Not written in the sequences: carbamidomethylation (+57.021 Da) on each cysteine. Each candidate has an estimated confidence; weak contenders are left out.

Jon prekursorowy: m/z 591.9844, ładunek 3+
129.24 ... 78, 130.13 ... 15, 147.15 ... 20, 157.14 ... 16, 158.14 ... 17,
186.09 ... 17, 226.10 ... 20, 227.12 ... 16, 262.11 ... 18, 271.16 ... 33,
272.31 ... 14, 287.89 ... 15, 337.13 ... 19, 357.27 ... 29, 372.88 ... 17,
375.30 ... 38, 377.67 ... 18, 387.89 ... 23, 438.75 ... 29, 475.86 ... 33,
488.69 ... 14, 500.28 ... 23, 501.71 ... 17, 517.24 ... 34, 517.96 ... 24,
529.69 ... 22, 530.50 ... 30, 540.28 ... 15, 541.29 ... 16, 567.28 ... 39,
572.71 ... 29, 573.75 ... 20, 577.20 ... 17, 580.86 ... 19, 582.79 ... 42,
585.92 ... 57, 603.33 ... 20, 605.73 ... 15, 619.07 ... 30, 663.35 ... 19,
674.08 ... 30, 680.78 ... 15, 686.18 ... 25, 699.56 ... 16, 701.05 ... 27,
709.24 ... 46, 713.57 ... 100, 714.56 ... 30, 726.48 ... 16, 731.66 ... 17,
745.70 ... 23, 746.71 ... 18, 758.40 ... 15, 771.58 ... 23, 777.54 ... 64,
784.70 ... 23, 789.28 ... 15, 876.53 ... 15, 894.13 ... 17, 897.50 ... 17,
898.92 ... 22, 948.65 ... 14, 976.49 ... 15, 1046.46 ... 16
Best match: LKGDYAEVNAPQILDK
Posterior probability: 0.99
Calculated mass: 1772.9309 Da | Species: Methylorubrum extorquens | Residues whose order the peaks leave open: L1-E7, P11-I13
Peak assignments:
147.15 → y1+
262.11 → y2+
375.30 → y3+
713.57 → y6+
784.70 → y7+
777.54 → b7+
876.53 → b8+
438.75 → b8++
129.24 → y1-H2O+
271.16 → a3+
357.27 → y3-H2O+ or y6++
714.56 → y6+ M+1

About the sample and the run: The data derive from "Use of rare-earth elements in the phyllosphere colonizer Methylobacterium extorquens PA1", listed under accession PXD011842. The origin of the sample is Methylorubrum extorquens PA1. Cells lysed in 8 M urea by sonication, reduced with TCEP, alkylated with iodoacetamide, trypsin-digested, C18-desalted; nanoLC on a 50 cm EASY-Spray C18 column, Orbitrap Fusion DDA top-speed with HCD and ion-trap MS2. Digestion protease: trypsin. Instrument: Orbitrap Fusion (fragmentation by HCD). Fragment masses are of low resolution, good to about 0.5 m/z.